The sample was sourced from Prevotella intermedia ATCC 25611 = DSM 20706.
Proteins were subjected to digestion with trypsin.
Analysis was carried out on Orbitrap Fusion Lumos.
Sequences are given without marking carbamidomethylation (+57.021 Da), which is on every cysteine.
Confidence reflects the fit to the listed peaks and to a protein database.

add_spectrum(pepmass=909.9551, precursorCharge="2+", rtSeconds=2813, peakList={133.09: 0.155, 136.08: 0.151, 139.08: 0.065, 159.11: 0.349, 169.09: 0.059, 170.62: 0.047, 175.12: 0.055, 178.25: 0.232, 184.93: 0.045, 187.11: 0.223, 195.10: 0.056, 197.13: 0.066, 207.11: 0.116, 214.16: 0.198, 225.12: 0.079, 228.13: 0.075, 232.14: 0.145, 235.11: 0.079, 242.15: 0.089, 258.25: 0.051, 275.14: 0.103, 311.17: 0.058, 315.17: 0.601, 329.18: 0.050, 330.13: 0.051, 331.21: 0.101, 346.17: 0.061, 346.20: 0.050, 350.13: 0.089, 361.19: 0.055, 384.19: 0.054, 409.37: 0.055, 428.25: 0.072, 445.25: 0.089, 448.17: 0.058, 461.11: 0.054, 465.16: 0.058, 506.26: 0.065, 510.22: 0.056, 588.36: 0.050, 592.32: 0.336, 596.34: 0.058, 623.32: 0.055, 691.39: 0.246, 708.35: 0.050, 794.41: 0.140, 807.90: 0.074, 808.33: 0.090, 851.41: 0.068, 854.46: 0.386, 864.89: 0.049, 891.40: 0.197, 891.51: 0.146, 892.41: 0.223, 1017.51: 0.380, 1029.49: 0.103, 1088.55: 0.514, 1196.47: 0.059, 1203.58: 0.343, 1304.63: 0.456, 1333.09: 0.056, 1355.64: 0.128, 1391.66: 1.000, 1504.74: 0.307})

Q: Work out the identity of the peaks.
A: y1 +R 175.12; y2 +G 232.14; y3 +V 331.21; y4 +N 445.25; y5 +F 592.32; y6 +V 691.39; y7 +Y 854.46; y8 +Y 1017.51; y9 +A 1088.55; y10 +D 1203.58; y11 +T 1304.63; y12 +S 1391.66; y13 +L 1504.74; b2 +SV 187.11; b3 +Q 315.17; b4 +L 428.25; y14-H2O(2+) 807.90; a2 159.11; internal-AY-CO 207.11; internal-QL-CO 214.16; internal-VQ 228.13; internal-AY 235.11; internal-QL 242.15; internal-QLS-H2O 311.17; internal-QLS 329.18; internal-DAY 350.13; internal-VFN 361.19; immonium Y 136.08

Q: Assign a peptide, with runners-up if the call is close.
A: SVQLSTDAYYVFNVGR - near certain

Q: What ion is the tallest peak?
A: Ion y12 is the peak at m/z 1391.66: the last 12 residues (STDAYYVFNVGR), charge 1+.

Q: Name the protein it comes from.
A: Peptidase (CTM50_07805, A0A246EVP6), residues 55 to 70 (shared; other genes: 12).